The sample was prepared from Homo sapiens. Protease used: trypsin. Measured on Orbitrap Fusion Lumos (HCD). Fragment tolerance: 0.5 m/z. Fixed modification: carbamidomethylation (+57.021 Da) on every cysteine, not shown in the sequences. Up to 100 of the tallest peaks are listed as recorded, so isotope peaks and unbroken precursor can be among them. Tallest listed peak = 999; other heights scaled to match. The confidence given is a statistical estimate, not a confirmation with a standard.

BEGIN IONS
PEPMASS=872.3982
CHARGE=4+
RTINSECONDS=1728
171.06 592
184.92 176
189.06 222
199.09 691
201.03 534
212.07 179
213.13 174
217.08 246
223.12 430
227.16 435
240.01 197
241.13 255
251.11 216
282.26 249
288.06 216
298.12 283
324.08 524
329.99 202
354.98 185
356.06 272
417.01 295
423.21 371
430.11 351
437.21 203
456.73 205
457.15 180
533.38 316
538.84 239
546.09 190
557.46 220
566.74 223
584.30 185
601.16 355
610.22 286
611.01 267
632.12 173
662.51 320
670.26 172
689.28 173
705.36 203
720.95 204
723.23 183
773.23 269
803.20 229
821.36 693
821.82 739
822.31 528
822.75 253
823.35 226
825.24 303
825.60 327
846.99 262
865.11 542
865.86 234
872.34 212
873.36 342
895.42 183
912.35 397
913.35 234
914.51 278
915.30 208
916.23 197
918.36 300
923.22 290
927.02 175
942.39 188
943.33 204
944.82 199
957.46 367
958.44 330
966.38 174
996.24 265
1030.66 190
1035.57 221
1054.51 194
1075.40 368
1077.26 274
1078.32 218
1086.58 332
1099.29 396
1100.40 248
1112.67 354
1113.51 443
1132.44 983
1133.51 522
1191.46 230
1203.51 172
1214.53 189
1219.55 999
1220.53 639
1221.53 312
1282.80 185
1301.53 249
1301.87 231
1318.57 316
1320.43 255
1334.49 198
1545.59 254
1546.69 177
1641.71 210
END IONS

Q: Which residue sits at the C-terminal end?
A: R (arginine).

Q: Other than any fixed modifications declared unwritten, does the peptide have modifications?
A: Negative.

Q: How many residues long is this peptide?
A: Peptide length = 31 residues.

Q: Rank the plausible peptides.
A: TPEEGGYSYDISEKTTSPPEVSGYSYEKTER (high)

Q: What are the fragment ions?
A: 171.06 (a2), 199.09 (b2), 456.73 (y7++), 457.15 (b4), 533.38 (y4), 566.74 (y9++), 662.51 (y5), 803.20 (b8-H2O), 821.36 (b8), 825.60 (y6), 865.11 (y15++), 895.42 (y7-NH3), 912.35 (y7), 913.35 (y7 iso1), 914.51 (b17-H2O++), 923.22 (b17++), 966.38 (b9-H2O or y17++), 1075.40 (y8), 1099.29 (b10), 1100.40 (b10 iso1), 1132.44 (y9), 1133.51 (y9 iso1), 1219.55 (y10), 1220.53 (y10 iso1), 1301.53 (y11-NH3), 1318.57 (y11), 1641.71 (y14)

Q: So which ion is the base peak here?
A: The peak at m/z 1219.55 belongs to y10, i.e. the last 10 residues (SGYSYEKTER), charge 1+.

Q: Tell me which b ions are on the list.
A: b2, b4, b8, b10 and b17.